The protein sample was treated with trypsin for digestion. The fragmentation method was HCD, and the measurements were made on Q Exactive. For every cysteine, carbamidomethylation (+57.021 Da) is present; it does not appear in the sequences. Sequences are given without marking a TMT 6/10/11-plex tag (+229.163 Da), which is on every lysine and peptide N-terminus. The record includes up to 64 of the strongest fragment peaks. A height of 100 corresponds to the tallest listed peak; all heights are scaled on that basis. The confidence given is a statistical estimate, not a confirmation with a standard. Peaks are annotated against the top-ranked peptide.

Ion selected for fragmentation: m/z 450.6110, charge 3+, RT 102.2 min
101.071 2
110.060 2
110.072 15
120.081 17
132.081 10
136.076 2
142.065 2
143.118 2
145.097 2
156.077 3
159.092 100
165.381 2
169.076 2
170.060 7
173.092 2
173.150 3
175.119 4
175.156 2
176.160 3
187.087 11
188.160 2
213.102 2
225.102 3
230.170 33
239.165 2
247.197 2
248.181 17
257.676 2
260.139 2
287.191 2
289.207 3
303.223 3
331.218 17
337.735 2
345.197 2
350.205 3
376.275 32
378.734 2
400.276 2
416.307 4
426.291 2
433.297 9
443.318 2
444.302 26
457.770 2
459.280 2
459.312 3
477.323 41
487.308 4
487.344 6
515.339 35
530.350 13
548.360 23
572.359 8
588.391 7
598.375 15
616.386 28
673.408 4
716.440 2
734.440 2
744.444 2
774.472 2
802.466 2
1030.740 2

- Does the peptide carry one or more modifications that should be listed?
  No.

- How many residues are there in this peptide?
  8 residues.

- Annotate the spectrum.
  376.275 [y1 +K]; 477.323 [y2 +T]; 239.165 [y2(2+)]; 548.360 [y3 +A]; 734.440 [y4 +W]; 331.218 [b1 +T]; 444.302 [b2 +L]; 515.339 [b3 +A]; 616.386 [b4 +T]; 802.466 [b5 +W]; 459.312 [y2-H2O]; 530.350 [y3-H2O]; 426.291 [b2-H2O]; 598.375 [b4-H2O]; 303.223 [a1]; 416.307 [a2]; 487.344 [a3]; 588.391 [a4]; 774.472 [a5]; 145.097 [internal-AT-CO]; 173.092 [internal-AT]; 159.092 [imm. W]; 230.170 [intact tag]

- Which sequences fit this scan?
  TLATWATK (confidence 0.99)

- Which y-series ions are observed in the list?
  y1, y2, y3 and y4.

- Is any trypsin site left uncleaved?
  There are none.